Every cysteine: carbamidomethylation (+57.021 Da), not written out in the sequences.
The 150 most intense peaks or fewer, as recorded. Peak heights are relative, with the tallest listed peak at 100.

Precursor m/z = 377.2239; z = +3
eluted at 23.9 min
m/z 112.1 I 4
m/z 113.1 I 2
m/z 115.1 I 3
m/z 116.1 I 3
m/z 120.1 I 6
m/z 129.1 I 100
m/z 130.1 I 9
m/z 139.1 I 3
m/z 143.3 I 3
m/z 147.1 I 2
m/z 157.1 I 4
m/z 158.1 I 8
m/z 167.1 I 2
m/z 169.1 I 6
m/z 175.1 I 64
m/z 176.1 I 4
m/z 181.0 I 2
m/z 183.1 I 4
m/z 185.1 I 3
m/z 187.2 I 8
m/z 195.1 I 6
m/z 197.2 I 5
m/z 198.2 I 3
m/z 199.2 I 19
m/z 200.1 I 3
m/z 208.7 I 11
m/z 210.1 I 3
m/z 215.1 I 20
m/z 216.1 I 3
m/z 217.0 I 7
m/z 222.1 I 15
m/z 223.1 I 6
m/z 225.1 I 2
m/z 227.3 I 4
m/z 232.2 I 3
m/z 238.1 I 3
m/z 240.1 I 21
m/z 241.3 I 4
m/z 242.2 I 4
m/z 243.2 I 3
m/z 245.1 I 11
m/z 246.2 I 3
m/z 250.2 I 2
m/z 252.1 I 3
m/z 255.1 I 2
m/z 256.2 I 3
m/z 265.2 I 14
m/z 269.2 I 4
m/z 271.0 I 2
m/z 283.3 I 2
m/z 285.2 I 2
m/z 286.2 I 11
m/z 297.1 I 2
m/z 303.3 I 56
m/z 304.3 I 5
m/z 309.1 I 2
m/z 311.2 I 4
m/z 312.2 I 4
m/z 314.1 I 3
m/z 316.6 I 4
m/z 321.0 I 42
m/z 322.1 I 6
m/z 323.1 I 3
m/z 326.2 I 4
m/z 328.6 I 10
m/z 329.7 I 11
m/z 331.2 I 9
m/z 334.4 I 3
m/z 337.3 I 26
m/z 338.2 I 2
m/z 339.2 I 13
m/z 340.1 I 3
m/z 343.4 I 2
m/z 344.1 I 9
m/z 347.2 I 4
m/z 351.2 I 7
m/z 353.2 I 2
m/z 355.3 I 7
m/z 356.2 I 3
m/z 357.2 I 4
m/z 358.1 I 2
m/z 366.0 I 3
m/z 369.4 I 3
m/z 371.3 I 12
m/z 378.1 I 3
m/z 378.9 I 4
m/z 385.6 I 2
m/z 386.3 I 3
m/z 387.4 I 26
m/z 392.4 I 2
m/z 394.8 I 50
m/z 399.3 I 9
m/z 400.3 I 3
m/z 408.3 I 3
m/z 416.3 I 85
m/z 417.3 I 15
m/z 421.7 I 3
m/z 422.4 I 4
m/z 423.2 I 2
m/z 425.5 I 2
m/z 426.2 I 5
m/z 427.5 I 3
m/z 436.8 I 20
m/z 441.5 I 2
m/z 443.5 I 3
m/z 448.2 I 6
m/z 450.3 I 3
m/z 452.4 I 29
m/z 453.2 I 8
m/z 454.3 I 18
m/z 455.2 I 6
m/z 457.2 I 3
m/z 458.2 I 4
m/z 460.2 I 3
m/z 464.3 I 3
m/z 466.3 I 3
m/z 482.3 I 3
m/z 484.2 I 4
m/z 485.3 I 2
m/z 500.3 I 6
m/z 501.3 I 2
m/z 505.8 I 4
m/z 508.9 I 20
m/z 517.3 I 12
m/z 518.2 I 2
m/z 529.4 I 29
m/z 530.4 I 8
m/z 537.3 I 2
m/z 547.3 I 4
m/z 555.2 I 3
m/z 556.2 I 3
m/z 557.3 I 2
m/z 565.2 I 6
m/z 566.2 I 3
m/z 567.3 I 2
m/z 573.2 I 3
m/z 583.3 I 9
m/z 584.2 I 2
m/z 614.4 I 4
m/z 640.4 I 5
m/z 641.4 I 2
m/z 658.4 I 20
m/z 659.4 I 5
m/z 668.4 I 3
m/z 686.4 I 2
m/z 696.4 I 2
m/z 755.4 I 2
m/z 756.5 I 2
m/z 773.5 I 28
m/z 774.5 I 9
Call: EKVDEIIKR
Confidence in the match: high, 99%
Modifications: none | Molecular formula: C49H88N14O16 | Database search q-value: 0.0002 | Protein: Malate dehydrogenase (mdh, A0A7Y7QVV7) | Location: 206-214 | Observed mass: 1128.650 Da | Order taken from the database: E1-K2
Matched peaks: 416.3 = y3 | 175.1 = y1 | 303.3 = y2 | 529.4 = y4 | 773.5 = y6 | 387.4 = y6^2 | 240.1 = b2-H2O | 436.8 = y7^2 | 658.4 = y5 | 454.3 = b4-H2O | 417.3 = y3 isotope | 265.2 = y4^2 | 339.2 = b3-H2O | 371.3 = parent-H2O^3 | 286.2 = y2-NH3 | 208.7 = y3^2 | 329.7 = y5^2 | 774.5 = y6 isotope | 399.3 = y3-NH3 | 583.3 = b5-H2O | 530.4 = y4 isotope | 158.1 = y1-NH3 | 659.4 = y5 isotope | 357.2 = b3 | 400.3 = y3-NH3 isotope | 584.2 = b5-H2O isotope | 285.2 = y2-H2O

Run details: Species listed for the study: Rhizobium sp. Leaf68 and Sphingomonas sp. Leaf257. Protease: trypsin. The measurements used Orbitrap Fusion as the mass spectrometer and HCD for fragmentation. The fragment scans are low resolution (about ±0.5 m/z).